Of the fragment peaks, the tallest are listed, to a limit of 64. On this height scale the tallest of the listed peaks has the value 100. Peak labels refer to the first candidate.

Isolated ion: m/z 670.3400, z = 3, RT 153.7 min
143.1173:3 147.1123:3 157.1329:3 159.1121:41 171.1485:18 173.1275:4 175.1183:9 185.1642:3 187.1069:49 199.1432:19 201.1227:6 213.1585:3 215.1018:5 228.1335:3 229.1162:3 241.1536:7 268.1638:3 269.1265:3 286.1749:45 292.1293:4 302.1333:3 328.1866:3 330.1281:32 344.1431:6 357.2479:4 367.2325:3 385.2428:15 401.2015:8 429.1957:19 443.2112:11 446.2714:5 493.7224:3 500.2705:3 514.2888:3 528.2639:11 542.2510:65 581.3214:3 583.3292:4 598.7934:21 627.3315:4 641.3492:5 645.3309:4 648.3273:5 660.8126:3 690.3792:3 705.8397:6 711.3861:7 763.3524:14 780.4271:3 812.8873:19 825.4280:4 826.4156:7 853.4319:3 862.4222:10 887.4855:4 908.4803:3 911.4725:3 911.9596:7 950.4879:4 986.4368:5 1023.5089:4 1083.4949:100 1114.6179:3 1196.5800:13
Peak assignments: 159.11 a2; 171.15 internal VV-CO; 175.12 y1; 185.16 internal VL-CO; 187.11 b2; 199.14 internal VV; 213.16 internal VL; 215.10 internal VD; 268.16 b3-H2O; 286.17 b3; 328.19 internal DVL; 330.13 internal VDD; 357.25 a4; 367.23 b4-H2O; 385.24 b4; 429.20 internal VVDD; 443.21 internal DDVL; 446.27 y4; 493.72 y8++; 542.25 y9++; 581.32 b6-H2O; 583.33 y5; 598.79 y10++; 648.33 y11++; 705.84 y12++; 711.39 y6; 763.35 y13++; 812.89 y14++; 826.42 y7; 862.42 y15++; 911.96 y16++; 986.44 y8; 1083.49 y9; 1196.58 y10
Candidate: SVVVVDDVLPC(+57.02)DQHSALR
Conf.: 0.99
PTMs: carbamidomethylation on C11
Calculated monoisotopic mass: 2008.0048 Da
Error: -3.3 ppm
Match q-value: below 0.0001
Measured neutral mass: 2007.998 Da
Residues whose order the peaks leave open: S1-V2, S15-L17

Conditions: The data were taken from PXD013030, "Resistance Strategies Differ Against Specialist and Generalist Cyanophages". Recorded for this sample: organism: Synechococcus; treatment: cyanophage infection. The proteins were cleaved with trypsin. MS/MS on Q Exactive, fragmentation by HCD.